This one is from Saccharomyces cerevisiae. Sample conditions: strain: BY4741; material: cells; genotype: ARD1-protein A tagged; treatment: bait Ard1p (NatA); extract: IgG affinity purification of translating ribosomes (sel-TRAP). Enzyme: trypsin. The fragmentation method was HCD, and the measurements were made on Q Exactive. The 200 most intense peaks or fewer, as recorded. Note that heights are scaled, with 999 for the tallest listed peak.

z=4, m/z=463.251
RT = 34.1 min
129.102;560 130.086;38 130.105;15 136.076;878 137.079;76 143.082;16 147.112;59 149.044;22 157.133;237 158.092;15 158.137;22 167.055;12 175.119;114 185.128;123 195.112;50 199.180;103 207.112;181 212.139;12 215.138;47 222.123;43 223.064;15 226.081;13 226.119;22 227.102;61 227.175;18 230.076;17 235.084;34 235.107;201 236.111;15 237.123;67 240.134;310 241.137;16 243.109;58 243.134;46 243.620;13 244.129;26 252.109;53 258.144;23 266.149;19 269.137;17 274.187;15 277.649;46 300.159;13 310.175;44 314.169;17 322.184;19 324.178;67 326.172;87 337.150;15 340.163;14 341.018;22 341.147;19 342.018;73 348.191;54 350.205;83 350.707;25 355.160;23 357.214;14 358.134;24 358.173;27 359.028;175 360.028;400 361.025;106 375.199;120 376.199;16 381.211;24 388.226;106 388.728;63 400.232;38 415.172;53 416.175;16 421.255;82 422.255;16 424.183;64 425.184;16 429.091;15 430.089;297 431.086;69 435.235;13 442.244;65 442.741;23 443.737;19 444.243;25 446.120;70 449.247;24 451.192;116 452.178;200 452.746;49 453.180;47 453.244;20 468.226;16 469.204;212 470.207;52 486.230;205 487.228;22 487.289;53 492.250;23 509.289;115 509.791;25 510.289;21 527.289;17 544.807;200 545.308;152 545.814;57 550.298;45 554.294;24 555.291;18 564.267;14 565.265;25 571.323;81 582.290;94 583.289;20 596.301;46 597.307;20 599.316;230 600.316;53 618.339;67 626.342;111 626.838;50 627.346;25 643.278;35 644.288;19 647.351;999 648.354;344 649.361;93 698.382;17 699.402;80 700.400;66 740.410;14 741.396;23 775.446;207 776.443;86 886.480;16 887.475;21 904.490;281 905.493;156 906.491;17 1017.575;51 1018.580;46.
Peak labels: 647.351 -> y5 | 136.076 -> immonium Y | 648.354 -> y5 13C | 240.134 -> internal-EK-H2O | 904.490 -> y7 | 157.133 -> internal-AI-CO | 599.316 -> b5 | 469.204 -> b4-NH3 | 775.446 -> y6 | 486.230 -> b4 | 235.107 -> b4-NH3++ | 544.807 -> y9++ | 905.493 -> y7 13C | 545.308 -> y9++ 13C | 185.128 -> internal-AI | 509.289 -> y8++ | 175.119 -> y1 | 626.342 -> y10++ | 388.226 -> y6++ | 582.290 -> b5-NH3 | 649.361 -> y5 13C2 | 326.172 -> internal-PEV | 776.443 -> y6 13C | 421.255 -> y3 | 571.323 -> a5 | 137.079 -> immonium Y 13C | 324.178 -> y5++ | 388.728 -> y6++ 13C | 227.102 -> b2-NH3 | 243.109 -> internal-NQ | 545.814 -> y9++ 13C2 | 348.191 -> internal-IYA | 600.316 -> b5 13C | 470.207 -> b4-NH3 13C | 1017.575 -> y8 | 626.838 -> y10++ 13C | 452.746 -> y7++ | 215.138 -> internal-IE-CO | 243.134 -> internal-IE | 1018.580 -> y8 13C | 550.298 -> y4 | 358.173 -> b3 | 244.129 -> b2 | 509.791 -> y8++ 13C | 358.134 -> internal-DNQ | 258.144 -> internal-EK | 158.137 -> internal-AI-CO 13C | 226.119 -> b2-H2O | 510.289 -> y8++ 13C2 | 583.289 -> b5-NH3 13C | 453.244 -> y7++ 13C | 322.184 -> y2 | 443.737 -> y7-H2O++ | 341.147 -> b3-NH3 | 230.076 -> internal-DN | 314.169 -> internal-AIE | 906.491 -> y7 13C2 | 241.137 -> internal-EK-H2O 13C | 886.480 -> y7-H2O | 468.226 -> b4-H2O | 422.255 -> y3 13C | 158.092 -> y1-NH3 | 340.163 -> b3-H2O | 243.620 -> b4++ | 300.159 -> b5++
Putative IDs:
- KDNQIYAIEKPEVFR - 0.99
Formula: C84H132N22O25; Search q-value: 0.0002; Protein's organism: Saccharomyces cerevisiae; Precursor neutral mass: 1848.975 Da; Residues whose order the peaks leave open: K1-D2